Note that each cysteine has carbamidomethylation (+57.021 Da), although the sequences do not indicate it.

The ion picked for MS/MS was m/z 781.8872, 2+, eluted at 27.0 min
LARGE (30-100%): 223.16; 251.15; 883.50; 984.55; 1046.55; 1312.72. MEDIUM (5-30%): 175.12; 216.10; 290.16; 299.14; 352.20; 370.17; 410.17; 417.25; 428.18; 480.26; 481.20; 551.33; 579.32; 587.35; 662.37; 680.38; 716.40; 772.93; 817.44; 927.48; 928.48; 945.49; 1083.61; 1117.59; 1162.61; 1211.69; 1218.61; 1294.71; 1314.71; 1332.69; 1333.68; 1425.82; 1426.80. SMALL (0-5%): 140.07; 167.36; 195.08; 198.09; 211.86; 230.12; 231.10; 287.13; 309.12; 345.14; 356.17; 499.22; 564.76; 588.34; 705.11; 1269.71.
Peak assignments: y1 +R at 175.12 | y3 +LE at 417.25 | y5 +GI at 587.35 | y6 +E at 716.40 | y7 +T at 817.44 | y8 +Q at 945.49 | y9 +T at 1046.55 | y10 +A at 1117.59 | y13 +GGT at 1332.69 | b2 +ET at 231.10 | b4 +GG at 345.14 | y2-17 at 287.13 | y8-17 at 928.48 | b5-18 at 428.18 | b6-18 at 499.22 | int(TGG-18) at 198.09 | int(TGG) at 216.10 | int(GTA) at 230.12
Rank 1: ETGGTATQTEGILER (confidence 0.99)
Modifications: none
Formula: C63H107N19O27
Calculated mass: 1561.7584 Da
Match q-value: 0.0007
Precursor neutral mass: 1561.760 Da
Order not shown by the fragments: E1-T2, G11-I12, L13-E14

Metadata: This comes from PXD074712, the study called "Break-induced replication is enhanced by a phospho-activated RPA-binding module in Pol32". Species listed for the study: Escherichia coli and Saccharomyces cerevisiae. Sample details: material: recombinant Trx-Pol32 RBM (aa 248-264) fusion protein expressed in E. coli; treatment: in vitro kinase reaction with TAP-tagged Cdc5. Protease: trypsin. Instrument: Orbitrap Exploris 480 (fragmentation by HCD).